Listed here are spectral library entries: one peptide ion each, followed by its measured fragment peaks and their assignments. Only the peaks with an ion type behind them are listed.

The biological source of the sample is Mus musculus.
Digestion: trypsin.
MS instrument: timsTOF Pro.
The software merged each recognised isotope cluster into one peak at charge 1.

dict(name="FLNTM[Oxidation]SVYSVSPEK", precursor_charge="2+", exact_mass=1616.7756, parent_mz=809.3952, masses=np.array([233.16, 373.21, 375.20, 460.24, 559.31, 605.27, 623.28, 646.34, 670.32, 670.81, 692.30, 791.39, 908.46, 995.50, 1142.54, 1357.63, 1470.72, 1617.79]), heights=np.array([2.4, 4.2, 7.0, 5.8, 4.4, 2.5, 5.9, 5.4, 4.1, 2.5, 3.2, 2.9, 8.3, 17.2, 5.9, 9.7, 14.6, 100.0]), annotation=["a2", "y3", "b3", "y4", "y5", "b5-H2O", "b5", "y6", "y12-H2O²⁺", "y12-NH3²⁺", "b6-H2O", "b7-H2O", "y8", "y9", "y10", "y12", "y13", "p"])
Confidence: 99%

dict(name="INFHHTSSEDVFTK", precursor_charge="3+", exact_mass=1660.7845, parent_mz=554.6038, masses=np.array([375.69, 395.23, 399.18, 422.19, 494.29, 527.24, 536.24, 609.33, 634.29, 649.32, 738.37, 825.39, 912.43, 995.47, 1013.48, 1150.53, 1168.50, 1287.59, 1416.64, 1434.66, 1515.69, 1531.69, 1548.71, 1661.79]), heights=np.array([3.3, 6.7, 10.8, 5.3, 8.2, 4.4, 3.1, 7.6, 3.2, 10.4, 7.7, 12.3, 16.6, 5.0, 4.9, 8.0, 15.6, 36.8, 5.9, 23.4, 4.8, 26.3, 100.0, 82.2]), annotation=["b6²⁺", "y3", "int(NFH)", "int(FHH)", "y4", "b9²⁺", "int(NFHH)", "y5", "b11²⁺", "b5", "y6", "y7", "y8", "y9-H2O", "y9", "y10", "b10", "y11", "y12-H2O", "y12", "b13", "y13-NH3", "y13", "p"])
Confidence: 99%

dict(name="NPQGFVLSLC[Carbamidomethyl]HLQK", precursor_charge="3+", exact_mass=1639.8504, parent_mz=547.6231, masses=np.array([275.17, 304.17, 430.21, 432.22, 443.24, 516.26, 525.31, 529.28, 544.25, 625.30, 668.32, 685.34, 756.40, 781.40, 798.43, 825.43, 867.44, 885.46, 998.55, 1097.61, 1244.67, 1301.71, 1412.74, 1526.82]), heights=np.array([14.2, 13.4, 13.6, 10.4, 9.8, 12.8, 44.3, 23.4, 16.8, 17.0, 19.7, 68.2, 9.8, 10.5, 61.2, 8.2, 14.1, 100.0, 79.4, 65.9, 16.9, 22.6, 27.1, 16.4]), annotation=["y2", "int(GFV)", "int(PQGF)", "int(QGFV)", "y7²⁺", "a5", "y4", "int(PQGFV)", "b5", "b6-H2O", "y5-NH3", "y5", "b7", "y6-NH3", "y6", "b8-H2O", "y7-H2O", "y7", "y8", "y9", "y10", "y11", "y12-NH3", "y13"])
Confidence: 99%

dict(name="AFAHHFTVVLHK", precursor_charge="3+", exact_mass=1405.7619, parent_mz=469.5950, masses=np.array([251.15, 266.16, 284.17, 346.16, 397.25, 427.21, 447.26, 485.25, 493.23, 496.32, 536.27, 564.27, 595.39, 678.43, 696.44, 812.39, 825.50, 843.51, 893.45, 911.45, 980.56, 1010.53, 1117.62, 1170.65, 1188.66, 1317.72, 1335.73]), heights=np.array([5.7, 9.0, 21.7, 17.8, 28.4, 6.8, 5.8, 8.8, 29.8, 30.5, 18.1, 28.5, 25.2, 7.7, 37.1, 20.5, 9.4, 53.9, 7.6, 7.2, 100.0, 14.9, 33.2, 19.6, 81.7, 20.5, 57.9]), annotation=["int(LH)", "y2-H2O", "y2", "int(AHH)", "y3", "b4", "int(FTVV)", "int(HFTV)", "int(FAHH)", "y4", "a5", "b5", "y5", "y6-H2O", "y6", "b7", "y7-H2O", "y7", "b8-H2O", "b8", "y8", "b9", "y9", "y10-H2O", "y10", "y11-H2O", "y11"])
Confidence: 99%